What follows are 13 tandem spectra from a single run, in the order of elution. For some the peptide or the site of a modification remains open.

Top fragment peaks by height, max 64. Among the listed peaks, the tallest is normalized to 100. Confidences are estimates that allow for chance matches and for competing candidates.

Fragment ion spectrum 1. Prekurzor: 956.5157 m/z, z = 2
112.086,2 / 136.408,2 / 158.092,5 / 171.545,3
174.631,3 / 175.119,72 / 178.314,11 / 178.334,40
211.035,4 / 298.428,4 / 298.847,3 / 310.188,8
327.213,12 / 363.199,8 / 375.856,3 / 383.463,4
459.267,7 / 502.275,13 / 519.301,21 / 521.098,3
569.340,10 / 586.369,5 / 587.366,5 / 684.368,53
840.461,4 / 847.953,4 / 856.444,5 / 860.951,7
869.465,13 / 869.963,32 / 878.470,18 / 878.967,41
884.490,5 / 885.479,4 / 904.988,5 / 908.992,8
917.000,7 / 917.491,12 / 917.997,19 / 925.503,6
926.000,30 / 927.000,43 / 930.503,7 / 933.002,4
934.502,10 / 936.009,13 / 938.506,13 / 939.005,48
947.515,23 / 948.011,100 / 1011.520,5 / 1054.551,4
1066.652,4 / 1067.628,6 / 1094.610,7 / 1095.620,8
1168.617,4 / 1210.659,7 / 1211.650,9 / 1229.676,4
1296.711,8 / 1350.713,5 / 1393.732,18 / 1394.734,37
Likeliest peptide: IGRIEDVTPIPSDSTRR [85%] / none of these [15%]
What each peak is: Imm-R-NH3 112.086; y1-NH3 158.092; y1 175.119; b3-NH3 310.188; b3 327.213; y4-NH3 502.275; y4 519.301; b5 569.340; b6 684.368; b16-NH3(2+) 860.951; b16(2+) 869.465; b8 884.490; prec-H2O(2+) 947.515; prec-NH3(2+) 948.011; y9-NH3 1011.520; b10 1094.610; b10+i 1095.620; y11-H2O 1210.659; y11-NH3 1211.650; b13 1393.732

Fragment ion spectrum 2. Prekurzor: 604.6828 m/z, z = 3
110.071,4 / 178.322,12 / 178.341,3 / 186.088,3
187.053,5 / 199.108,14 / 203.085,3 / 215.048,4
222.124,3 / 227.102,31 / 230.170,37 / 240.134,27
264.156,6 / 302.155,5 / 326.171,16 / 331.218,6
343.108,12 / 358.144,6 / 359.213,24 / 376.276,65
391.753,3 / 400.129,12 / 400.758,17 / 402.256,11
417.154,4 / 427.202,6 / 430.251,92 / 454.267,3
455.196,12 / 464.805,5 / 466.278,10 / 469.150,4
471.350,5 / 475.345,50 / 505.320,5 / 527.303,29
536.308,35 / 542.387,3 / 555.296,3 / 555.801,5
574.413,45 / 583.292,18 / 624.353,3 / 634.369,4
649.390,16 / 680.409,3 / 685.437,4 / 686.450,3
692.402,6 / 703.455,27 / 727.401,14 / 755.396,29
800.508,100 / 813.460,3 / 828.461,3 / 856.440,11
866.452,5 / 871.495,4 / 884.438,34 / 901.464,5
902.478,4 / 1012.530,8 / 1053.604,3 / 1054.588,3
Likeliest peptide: EAPPMEK[TMT6plex]PEVVK[TMT6plex] [75%] / none of these [25%]
What each peak is: whole tag 230.170; internal PEV 326.171; internal PME 358.144; y1 376.276; y5-H2O(2+) 391.753; y5(2+) 400.758; internal PPME 455.196; y2 475.345; b8(2+) 555.296; y3 574.413; y4 703.455; y5 800.508; b7 1012.530

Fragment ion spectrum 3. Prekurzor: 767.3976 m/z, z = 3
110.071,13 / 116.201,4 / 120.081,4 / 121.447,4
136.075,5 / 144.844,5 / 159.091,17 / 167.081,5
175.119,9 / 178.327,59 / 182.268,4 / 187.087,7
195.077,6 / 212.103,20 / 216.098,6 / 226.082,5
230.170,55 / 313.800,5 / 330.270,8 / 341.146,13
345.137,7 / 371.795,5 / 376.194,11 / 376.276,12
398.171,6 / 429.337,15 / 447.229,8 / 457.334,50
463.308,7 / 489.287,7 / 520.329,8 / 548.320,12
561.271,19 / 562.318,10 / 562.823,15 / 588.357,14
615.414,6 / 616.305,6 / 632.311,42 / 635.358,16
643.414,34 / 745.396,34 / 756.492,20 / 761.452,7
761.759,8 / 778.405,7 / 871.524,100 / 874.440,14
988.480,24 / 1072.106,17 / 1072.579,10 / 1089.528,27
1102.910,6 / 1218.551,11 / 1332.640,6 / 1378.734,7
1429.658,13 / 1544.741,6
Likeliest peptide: K[TMT6plex]VWLDPNETNEIANANSR [99%]
What each peak is: Imm-W 159.091; y1 175.119; internal PN 212.103; internal TN 216.098; whole tag 230.170; a1 330.270; internal PNE 341.146; internal NET 345.137; y3 376.194; a2 429.337; y4 447.229; b2 457.334; y5 561.271; a3 615.414; y6 632.311; b3 643.414; y7 745.396; b4 756.492; b11(2+) 778.405; b5 871.524; y8 874.440; y9 988.480; y10 1089.528; y13 1429.658

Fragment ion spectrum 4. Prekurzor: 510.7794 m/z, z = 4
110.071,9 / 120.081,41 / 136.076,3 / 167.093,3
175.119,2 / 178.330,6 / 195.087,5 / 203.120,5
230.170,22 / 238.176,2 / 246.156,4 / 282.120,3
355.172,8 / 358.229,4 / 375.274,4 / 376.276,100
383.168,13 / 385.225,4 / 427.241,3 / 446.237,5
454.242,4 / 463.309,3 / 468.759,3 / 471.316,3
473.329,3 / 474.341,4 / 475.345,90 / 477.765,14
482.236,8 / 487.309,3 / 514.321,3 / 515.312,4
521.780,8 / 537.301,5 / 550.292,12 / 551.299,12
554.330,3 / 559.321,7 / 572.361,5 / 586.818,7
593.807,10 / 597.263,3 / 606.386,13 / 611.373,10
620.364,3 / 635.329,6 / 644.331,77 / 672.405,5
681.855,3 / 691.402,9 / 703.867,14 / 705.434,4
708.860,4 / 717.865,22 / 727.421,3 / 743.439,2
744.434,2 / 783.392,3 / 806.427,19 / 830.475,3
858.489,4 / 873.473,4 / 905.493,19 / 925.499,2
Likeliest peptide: TSGHVDK[TMT6plex]FADFMVK[TMT6plex] [99%]
What each peak is: Imm-H 110.071; Imm-F 120.081; internal GH-CO 167.093; internal GH 195.087; whole tag 230.170; y2(2+) 238.176; internal SGH 282.120; a4 355.172; y1 376.276; b4 383.168; a5 454.242; b7-H2O(2+) 468.759; y2 475.345; b7(2+) 477.765; b5 482.236; b8(2+) 551.299; internal VDK[TMT6plex] 572.361; b9(2+) 586.818; b6 597.263; y3 606.386; internal DK[TMT6plex]F 620.364; b10-H2O(2+) 635.329; b10(2+) 644.331; internal DK[TMT6plex]FA 691.402; b11-H2O(2+) 708.860; b11(2+) 717.865; b12(2+) 783.392

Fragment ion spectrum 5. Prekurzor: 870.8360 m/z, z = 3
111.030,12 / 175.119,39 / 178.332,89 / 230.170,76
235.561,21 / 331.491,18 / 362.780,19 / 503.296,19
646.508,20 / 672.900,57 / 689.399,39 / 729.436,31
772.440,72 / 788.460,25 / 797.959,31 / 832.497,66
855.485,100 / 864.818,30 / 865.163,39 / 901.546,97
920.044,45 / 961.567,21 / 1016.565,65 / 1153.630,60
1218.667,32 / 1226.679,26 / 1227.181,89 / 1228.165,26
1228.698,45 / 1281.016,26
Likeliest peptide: DAK[TMT6plex]LDK[TMT6plex]SQIHDIVLVGGSTR [90%]
What each peak is: y1 175.119; whole tag 230.170; b8(2+) 672.900; y7 689.399; b9(2+) 729.436; b5 772.440; y8 788.460; b10(2+) 797.959; y19(3+) 832.497; b11(2+) 855.485; prec-H2O(3+) 864.818; prec-NH3(3+) 865.163; y9 901.546; y15(2+) 920.044; b13(2+) 961.567; y10 1016.565; y11 1153.630

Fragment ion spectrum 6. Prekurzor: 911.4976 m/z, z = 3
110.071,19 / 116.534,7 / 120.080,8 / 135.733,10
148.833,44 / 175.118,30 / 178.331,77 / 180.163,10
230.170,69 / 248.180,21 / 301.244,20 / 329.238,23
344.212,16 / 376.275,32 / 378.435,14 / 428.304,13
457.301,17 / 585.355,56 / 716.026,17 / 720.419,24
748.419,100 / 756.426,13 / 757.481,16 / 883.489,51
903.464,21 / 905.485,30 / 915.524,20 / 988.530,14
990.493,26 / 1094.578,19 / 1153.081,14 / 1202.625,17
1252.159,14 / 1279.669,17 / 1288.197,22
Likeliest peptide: none found

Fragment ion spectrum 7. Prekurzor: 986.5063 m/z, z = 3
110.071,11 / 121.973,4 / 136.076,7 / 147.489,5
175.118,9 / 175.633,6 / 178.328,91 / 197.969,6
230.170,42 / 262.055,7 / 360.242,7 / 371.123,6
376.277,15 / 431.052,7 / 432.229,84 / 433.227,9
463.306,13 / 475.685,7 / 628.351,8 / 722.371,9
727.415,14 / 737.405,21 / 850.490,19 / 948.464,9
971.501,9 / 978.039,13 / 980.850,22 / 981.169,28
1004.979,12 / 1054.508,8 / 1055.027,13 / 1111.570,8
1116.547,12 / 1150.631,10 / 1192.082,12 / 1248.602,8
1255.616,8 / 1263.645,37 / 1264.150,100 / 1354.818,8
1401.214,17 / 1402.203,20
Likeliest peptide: no confident match

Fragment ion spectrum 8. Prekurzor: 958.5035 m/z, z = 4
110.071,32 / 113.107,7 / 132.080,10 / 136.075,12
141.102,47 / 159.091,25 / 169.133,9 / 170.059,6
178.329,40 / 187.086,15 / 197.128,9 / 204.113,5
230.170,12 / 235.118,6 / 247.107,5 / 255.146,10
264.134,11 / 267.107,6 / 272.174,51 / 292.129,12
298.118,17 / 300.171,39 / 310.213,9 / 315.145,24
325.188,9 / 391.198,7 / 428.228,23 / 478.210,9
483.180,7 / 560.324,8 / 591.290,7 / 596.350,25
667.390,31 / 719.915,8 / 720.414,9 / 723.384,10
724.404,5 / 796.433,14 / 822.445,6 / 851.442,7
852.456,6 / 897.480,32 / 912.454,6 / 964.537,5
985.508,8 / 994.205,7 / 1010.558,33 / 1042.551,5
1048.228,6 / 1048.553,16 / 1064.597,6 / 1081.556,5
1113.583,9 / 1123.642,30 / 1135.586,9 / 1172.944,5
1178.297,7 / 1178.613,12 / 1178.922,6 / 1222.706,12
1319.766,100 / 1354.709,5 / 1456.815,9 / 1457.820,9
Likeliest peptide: IWQYVYSK[TMT6plex]DQLQTFSEEHPVLLTEAPLNPR [90%]
What each peak is: Imm-H 110.071; Imm-Y 136.075; Imm-W 159.091; internal PV-CO 169.133; internal PV 197.128; whole tag 230.170; internal HP 235.118; y2-NH3 255.146; internal QY-CO 264.134; internal EH 267.107; y2 272.174; internal QY 292.129; b2 300.171; internal PVL 310.213; internal WQ 315.145; internal PLN 325.188; internal QYV 391.198; b3 428.228; internal WQY 478.210; internal SEEH 483.180; internal SK[TMT6plex]D 560.324; b4 591.290; y5 596.350; y6 667.390; y13-H2O(2+) 719.915; y13-NH3(2+) 720.414; internal YSK[TMT6plex]D 723.384; y7 796.433; y8 897.480; y23(3+) 964.537; y9 1010.558; y10 1123.642; y11 1222.706; y12 1319.766; y13 1456.815; y13+i 1457.820

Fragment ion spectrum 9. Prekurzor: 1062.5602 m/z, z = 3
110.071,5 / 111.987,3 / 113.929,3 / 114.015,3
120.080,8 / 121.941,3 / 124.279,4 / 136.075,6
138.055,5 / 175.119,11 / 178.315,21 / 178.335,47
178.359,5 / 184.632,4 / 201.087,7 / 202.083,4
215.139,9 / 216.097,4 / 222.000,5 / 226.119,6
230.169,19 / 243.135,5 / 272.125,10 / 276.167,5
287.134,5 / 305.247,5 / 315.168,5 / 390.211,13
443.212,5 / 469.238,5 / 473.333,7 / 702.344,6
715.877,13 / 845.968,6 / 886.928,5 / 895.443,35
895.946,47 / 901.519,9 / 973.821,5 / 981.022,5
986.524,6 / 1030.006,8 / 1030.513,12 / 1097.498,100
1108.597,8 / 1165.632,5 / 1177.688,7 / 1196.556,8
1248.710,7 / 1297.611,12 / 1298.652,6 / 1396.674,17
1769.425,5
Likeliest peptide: EIAEAYLGK[TMT6plex]TVTNAVVTVPAYFNDSQR [90%]
What each peak is: Imm-F 120.080; Imm-Y 136.075; y1 175.119; a2 215.139; whole tag 230.169; b2 243.135; internal AEA 272.125; internal TNA 287.134; internal VTN 315.168; y3 390.211; b4 443.212; b14(2+) 845.968; y9 1097.498; y10 1196.556; y11 1297.611; y12 1396.674

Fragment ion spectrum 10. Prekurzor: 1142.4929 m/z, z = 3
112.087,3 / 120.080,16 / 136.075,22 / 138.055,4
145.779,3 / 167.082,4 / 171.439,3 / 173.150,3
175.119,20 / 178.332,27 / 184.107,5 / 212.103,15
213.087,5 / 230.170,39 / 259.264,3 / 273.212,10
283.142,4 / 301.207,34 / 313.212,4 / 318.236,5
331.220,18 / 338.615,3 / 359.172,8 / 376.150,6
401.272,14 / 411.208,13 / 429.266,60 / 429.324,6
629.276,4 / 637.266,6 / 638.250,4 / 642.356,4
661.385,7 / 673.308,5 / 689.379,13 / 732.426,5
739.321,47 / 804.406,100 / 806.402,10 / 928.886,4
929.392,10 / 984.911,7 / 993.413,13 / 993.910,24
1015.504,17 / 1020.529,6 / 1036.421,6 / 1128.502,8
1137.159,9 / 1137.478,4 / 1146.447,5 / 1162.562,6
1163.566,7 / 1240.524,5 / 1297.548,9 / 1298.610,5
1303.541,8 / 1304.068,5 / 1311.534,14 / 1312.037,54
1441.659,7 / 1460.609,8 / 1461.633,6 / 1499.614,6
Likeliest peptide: [TMT6plex]-AQPYDPNFYDETYDYGGFTMMFDD[Dehydrated]RR [35%] / [TMT6plex]-AQPYDPNFYDETYDYGGFTMMFD[Dehydrated]DRR [5%] / none of these [60%]
What each peak is for the first candidate: Imm-R-NH3 112.087; Imm-F 120.080; Imm-Y 136.075; y1 175.119; internal PN-CO 184.107; internal PN 212.103; internal DP 213.087; whole tag 230.170; a1 273.212; b1 301.207; y2 331.220; internal PNF 359.172; internal PYD 376.150; a2 401.272; y3-NH3 411.208; b2 429.266; y10(2+) 629.276; a4 661.385; y5-NH3 673.308; b4 689.379; y12(2+) 739.321; b5 804.406; y15(2+) 928.886; y16-NH3(2+) 984.911; y16(2+) 993.413; y16(2+)+i 993.910; b7 1015.504; y8-NH3 1036.421; b8 1162.562; b8+i 1163.566; y10-NH3 1240.524; y11-NH3 1297.548; y21(2+) 1311.534; y12-NH3 1460.609

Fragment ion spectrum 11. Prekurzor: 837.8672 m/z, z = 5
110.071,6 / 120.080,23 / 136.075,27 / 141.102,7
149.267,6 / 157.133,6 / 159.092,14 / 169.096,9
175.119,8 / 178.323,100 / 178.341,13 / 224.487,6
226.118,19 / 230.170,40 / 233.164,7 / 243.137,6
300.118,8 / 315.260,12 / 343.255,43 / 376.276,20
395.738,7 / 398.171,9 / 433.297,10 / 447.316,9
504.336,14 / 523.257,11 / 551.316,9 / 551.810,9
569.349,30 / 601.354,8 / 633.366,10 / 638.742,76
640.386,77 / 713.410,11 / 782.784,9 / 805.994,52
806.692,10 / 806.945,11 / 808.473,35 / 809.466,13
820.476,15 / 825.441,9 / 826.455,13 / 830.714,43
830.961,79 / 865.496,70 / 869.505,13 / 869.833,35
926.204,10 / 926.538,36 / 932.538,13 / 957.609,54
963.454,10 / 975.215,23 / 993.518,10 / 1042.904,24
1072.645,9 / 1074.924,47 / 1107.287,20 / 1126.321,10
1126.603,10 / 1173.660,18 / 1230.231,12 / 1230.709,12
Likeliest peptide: [TMT6plex]-IPEAPAGPPSDFGLFLSDDDPK[TMT6plex]K[TMT6plex]GIWLEAGK[TMT6plex] as its M+1 isotope [99%]
What each peak is: Imm-F 120.080; internal AP-CO 141.102; Imm-W 159.092; internal AP 169.096; internal PAG 226.118; whole tag 230.170; internal PSD 300.118; a1 315.260; b1 343.255; y1 376.276; y2 433.297; y3 504.336; b3 569.349; y4 633.366; y11(3+) 638.742; b4 640.386; y15(3+) 782.784; b6 808.473; y16(3+) 820.476; b7 865.496; y17(3+) 869.505; y17(3+)+i 869.833; y19(3+) 926.204; y19(3+)+i 926.538; y6 932.538; y11(2+) 957.609; y20(3+) 975.215; y13(2+) 1072.645; y23(3+) 1074.924; y24(3+) 1107.287; y15(2+) 1173.660; y16(2+) 1230.231

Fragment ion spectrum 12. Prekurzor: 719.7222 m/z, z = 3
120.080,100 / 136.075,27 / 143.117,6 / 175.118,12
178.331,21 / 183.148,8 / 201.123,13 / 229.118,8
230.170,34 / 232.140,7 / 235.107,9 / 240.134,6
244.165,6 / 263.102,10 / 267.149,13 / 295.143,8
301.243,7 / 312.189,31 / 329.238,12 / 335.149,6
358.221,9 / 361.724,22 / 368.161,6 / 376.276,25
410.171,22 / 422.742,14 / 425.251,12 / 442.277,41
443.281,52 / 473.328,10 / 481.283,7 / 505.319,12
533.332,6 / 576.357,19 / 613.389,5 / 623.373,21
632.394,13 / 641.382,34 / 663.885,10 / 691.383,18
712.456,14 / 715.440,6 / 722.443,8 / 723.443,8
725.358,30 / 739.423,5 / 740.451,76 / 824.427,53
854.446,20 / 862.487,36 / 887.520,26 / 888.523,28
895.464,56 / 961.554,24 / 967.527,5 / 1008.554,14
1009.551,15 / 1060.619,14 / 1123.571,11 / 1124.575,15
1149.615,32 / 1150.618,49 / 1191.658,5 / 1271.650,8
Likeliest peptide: [TMT6plex]-VNPTVFFDIAVD[Dehydrated]GEPLGR [75%] / [TMT6plex]-VNPTVFFDIAVDGE[Dehydrated]PLGR [15%]
What each peak is for the first candidate: Imm-F 120.080; y1 175.118; internal TV 201.123; internal DI 229.118; whole tag 230.170; y2 232.140; internal FD-CO 235.107; internal FD 263.102; internal FF-CO 267.149; internal FF 295.143; a1 301.243; b1 329.238; internal FFD 410.171; y4-NH3 425.251; y4 442.277; b2 443.281; a4 613.389; b4-H2O 623.373; b4 641.382; a5 712.456; b5-H2O 722.443; y7 725.358; b5 740.451; y8 824.427; b6 887.520; b6+i 888.523; y9 895.464; y10 1008.554; y10+i 1009.551; y11 1123.571; y11+i 1124.575; b8 1149.615

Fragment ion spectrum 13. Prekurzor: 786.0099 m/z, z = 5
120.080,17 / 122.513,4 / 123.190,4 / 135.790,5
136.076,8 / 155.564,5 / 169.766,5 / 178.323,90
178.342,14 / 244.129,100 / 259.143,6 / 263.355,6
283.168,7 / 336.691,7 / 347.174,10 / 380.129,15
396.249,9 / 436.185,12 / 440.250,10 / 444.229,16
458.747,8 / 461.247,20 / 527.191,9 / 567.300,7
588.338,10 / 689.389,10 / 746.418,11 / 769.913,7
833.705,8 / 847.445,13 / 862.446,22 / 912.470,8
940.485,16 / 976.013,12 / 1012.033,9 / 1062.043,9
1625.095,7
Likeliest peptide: [TMT6plex]-NMITGTSQADC[Carbamidomethyl]AVLIVAAGVGEFEAGISK[TMT6plex]N[Deamidated]GQTR as its M+1 isotope [60%] / none of these [40%]
What each peak is: Imm-F 120.080; y2-NH3 259.143; y4-NH3 444.229; y6-NH3(2+) 458.747; y4 461.247; b3 588.338; b4 689.389; b5 746.418; b6 847.445; y14(2+) 862.446; y16(2+) 940.485; y17(2+) 976.013

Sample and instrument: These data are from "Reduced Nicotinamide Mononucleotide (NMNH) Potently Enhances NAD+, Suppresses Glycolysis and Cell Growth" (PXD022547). Taxon: Homo sapiens. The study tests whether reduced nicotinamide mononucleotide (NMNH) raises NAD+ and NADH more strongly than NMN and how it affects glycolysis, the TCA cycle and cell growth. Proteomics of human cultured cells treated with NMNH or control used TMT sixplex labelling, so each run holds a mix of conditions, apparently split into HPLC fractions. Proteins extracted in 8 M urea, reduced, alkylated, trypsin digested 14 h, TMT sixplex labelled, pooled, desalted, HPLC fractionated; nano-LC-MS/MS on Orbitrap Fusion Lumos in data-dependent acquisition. Sample conditions: material: cultured cells. Peptides were generated by digestion with trypsin. Setup: Orbitrap Fusion Lumos, HCD.